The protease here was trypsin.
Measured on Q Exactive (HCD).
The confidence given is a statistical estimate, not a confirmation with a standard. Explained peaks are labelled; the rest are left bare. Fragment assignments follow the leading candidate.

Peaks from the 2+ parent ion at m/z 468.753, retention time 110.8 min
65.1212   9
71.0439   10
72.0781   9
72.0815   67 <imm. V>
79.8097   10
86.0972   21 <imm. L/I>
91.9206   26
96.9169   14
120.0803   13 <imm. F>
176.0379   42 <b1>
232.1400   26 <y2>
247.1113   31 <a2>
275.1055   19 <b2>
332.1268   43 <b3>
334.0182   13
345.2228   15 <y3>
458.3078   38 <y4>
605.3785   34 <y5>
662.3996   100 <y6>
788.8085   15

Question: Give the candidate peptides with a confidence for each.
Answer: (fo)-M(ox)VGFIIGR
Match confidence: probable, 90%

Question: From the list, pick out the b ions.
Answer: b1, b2 and b3.

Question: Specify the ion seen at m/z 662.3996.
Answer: The peak at m/z 662.3996 is assigned to y6, which represents the last 6 residues (GFIIGR), charge 1+.

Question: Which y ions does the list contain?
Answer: y2, y3, y4, y5 and y6.